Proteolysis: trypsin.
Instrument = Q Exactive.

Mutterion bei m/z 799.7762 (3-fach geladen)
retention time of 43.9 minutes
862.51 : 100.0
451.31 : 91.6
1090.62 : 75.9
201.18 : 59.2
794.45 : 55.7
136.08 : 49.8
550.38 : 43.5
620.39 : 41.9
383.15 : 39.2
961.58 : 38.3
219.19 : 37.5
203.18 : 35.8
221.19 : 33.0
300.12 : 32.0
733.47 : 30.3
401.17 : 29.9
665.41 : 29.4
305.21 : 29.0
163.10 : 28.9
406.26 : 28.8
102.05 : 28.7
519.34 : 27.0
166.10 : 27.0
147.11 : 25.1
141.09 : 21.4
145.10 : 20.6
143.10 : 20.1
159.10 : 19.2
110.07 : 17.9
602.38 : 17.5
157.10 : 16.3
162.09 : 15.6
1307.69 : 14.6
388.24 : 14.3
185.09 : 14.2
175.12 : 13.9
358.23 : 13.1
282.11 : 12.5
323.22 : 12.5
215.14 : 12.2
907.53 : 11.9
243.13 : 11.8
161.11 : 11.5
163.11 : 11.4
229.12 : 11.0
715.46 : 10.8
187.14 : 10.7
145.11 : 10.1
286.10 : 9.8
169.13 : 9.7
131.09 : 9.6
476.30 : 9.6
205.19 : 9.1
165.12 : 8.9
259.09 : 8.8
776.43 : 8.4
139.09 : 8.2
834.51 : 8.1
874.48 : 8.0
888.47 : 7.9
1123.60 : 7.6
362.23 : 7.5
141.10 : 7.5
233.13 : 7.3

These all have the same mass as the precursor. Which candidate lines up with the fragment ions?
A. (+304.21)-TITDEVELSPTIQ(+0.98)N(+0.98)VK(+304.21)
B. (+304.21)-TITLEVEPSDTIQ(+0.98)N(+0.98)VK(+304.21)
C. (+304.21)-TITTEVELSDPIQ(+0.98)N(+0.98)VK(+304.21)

B - (+304.21)-TITLEVEPSDTIQ(+0.98)N(+0.98)VK(+304.21). Matches (b and y ions) = 8 for A, 14 for B and 8 for C.

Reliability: 0.99
What each peak is:
862.51 → b5
451.31 → y1
1090.62 → b7
794.45 → y4
550.38 → y2
620.39 → b3
961.58 → b6
300.12 → int PSD
733.47 → b4
401.17 → int PSDT
665.41 → y3
305.21 → cleaved tag
406.26 → b1
102.05 → imm. E
519.34 → b2
602.38 → b3-H2O
157.10 → int PS-CO
1307.69 → y9
185.09 → int PS
282.11 → int PSD-H2O
215.14 → int IT
907.53 → y5
243.13 → int LE
229.12 → int EV
715.46 → b4-H2O
187.14 → int IT-CO
776.43 → y4-H2O
834.51 → a5
1123.60 → y7